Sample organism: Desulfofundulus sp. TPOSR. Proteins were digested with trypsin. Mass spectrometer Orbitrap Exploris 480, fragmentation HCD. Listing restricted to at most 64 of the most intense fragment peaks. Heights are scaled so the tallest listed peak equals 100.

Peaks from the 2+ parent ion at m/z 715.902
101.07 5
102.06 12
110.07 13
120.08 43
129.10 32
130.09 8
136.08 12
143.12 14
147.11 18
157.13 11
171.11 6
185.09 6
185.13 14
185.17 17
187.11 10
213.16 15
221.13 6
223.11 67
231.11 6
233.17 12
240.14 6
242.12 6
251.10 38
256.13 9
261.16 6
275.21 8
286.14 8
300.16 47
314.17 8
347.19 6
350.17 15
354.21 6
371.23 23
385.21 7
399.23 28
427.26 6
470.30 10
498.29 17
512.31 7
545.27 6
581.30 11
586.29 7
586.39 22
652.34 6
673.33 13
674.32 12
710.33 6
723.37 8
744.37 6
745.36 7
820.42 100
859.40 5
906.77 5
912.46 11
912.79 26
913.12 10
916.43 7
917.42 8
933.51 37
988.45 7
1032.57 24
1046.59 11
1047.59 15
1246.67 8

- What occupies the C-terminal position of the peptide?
  Residue: lysine (K).

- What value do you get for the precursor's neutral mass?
  1429.789 Da, where the mass equals 2 times (m/z − 1.00728).

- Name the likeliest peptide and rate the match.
  LADVVLPAASFAEK
Reliability: 0.99
Alternative assignments: none in contention

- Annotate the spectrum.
  102.06 is Imm-E | 120.08 is Imm-F | 129.10 is y1-H2O+ | 130.09 is y1-NH3+ | 147.11 is y1+ | 157.13 is a2+ | 185.13 is b2+ | 185.17 is internal VL-CO | 213.16 is internal VL | 240.14 is internal PAA | 286.14 is internal ADV | 300.16 is b3+ | 314.17 is internal DVV | 347.19 is y3+ | 371.23 is a4+ | 399.23 is b4+ | 427.26 is internal DVVL | 470.30 is a5+ | 498.29 is b5+ | 581.30 is y5+ | 652.34 is y6+ | 723.37 is y7+ | 820.42 is y8+ | 933.51 is y9+ | 1032.57 is y10+ | 1246.67 is y12+

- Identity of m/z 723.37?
  m/z 723.37: y7+, the last 7 residues (AASFAEK), charge 1+.

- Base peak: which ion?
  What appears at m/z 820.42 is y8+, namely the last 8 residues (PAASFAEK), charge 1+.

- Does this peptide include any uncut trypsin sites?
  None were missed.